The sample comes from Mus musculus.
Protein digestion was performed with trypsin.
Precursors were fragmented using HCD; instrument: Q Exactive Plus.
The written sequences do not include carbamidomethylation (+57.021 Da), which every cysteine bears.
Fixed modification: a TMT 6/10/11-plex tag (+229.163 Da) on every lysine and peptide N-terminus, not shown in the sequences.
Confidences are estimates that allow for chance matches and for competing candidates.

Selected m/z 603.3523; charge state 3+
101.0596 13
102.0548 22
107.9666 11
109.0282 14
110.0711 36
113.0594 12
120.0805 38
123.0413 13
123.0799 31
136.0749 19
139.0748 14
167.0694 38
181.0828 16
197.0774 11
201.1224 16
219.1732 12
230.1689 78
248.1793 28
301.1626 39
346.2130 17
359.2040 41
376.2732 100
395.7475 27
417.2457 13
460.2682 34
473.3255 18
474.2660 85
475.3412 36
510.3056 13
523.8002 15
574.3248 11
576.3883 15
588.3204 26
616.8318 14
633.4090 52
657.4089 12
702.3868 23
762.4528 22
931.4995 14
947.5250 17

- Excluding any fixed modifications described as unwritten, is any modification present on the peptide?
  No, there is none to report.

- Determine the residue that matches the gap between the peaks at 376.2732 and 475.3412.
  It works out to 99.0680, which fits valine (V) (residue mass 99.0684).

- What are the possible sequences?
  RWFVEVEGTVK
Est. probability: 99%
Alternatives: none

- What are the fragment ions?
  376.2732 -> y1 | 474.2660 -> b5^2 | 230.1689 -> tag ion | 633.4090 -> y4 | 120.0805 -> imm F | 475.3412 -> y2 | 588.3204 -> b7^2 | 702.3868 -> b3-NH3 | 102.0548 -> imm E | 762.4528 -> y5 | 947.5250 -> b5 | 201.1224 -> internal-TV | 523.8002 -> b6^2 | 576.3883 -> y3 | 616.8318 -> b8^2

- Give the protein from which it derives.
  Acetyl-CoA carboxylase 1 (Acaca, Q5SWU9), residues 2249 to 2259.

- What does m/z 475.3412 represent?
  The ion y2 accounts for m/z 475.3412: the last 2 residues (VK), charge 1+.

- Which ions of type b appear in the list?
  b5, b6, b7 and b8.

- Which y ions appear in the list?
  y1, y2, y3, y4 and y5.